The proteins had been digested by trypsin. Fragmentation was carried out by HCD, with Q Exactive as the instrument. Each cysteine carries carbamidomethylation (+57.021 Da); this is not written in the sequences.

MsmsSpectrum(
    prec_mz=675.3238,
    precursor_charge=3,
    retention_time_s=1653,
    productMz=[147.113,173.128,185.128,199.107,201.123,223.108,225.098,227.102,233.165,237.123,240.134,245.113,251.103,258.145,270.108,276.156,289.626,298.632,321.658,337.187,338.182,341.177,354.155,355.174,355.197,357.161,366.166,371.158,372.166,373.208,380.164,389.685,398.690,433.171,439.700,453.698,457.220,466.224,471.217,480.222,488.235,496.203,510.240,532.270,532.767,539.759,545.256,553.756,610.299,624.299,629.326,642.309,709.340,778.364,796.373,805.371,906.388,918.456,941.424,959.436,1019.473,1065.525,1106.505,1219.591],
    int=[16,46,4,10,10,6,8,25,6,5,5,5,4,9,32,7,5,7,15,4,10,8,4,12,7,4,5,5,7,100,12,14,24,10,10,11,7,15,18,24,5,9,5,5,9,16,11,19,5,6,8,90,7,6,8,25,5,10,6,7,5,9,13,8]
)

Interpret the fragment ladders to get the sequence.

With a charge of 3+, the precursor at m/z 675.3238 amounts to 2022.950 Da as a neutral molecule.

y ladder (C-terminus first), start = water + proton (19.018):
y1 147.113: +128.095 = K
y2 276.156: +129.043 = E
y3 373.208: +97.052 = P
y4 488.235: +115.027 = D
y5 545.256: +57.021 = G
y6 642.309: +97.053 = P
y7 805.371: +163.062 = Y
y8 918.456: +113.085 = L/I
y9 1065.525: +147.069 = F
Between the last y ion and the whole peptide (MH+): 958.43 = a gap that this step does not resolve

From the N-terminus, the b series, with one proton (1.007) as its origin:
b2 201.123: +200.116 = a gap that could be L/I + S, or T + V
b3 338.182: +137.059 = H
b(n) 709.340: +371.158 = a gap that this step does not resolve
b(n) 796.373: +87.033 = S
b(n) 959.436: +163.063 = Y
b(n) 1106.505: +147.069 = F
b(n) 1219.591: +113.086 = L/I

Reading, N- to C-terminus: <200.116>H<371.158>SYFLYPGDPEK (unresolved stretches are given as masses). L stands for leucine or isoleucine, which have the same mass.

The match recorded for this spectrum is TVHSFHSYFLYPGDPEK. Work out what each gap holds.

The gap of 200.116 is TV, calculated 200.116.
The gap of 371.158 is SFH, calculated 371.159.
Whole peptide: calculated 2022.948 Da, measured 2022.950.

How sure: 99%
What each peak is:
- y3+, 373.208
- y6+, 642.309
- a2+, 173.128
- internal-PGD, 270.108
- internal-PE, 227.102
- y7+, 805.371
- b8++, 480.222
- b7++, 398.690
- b9++, 553.756
- y1+, 147.113
- y6++, 321.658
- b7-H2O++, 389.685
- b9+, 1106.505
- b6++, 355.174
- y5+, 545.256
- internal-YPGD, 433.171
- b2+, 201.123
- internal-PE-CO, 199.107
- b3+, 338.182
- y8+, 918.456
- y2-H2O+, 258.145
- internal-PGDPE, 496.203
- y9+, 1065.525
- b10+, 1219.591
- internal-HS, 225.098
- b7+, 796.373
- y2+, 276.156
- y3-H2O+, 355.197
- b8+, 959.436
- internal-HSF, 372.166
- b6+, 709.340
- internal-SY-CO, 223.108
- b7-H2O+, 778.364
- b8-H2O+, 941.424
- y6-H2O+, 624.299
- y4+, 488.235
- b10++, 610.299
- internal-SY, 251.103
- internal-HSF-H2O, 354.155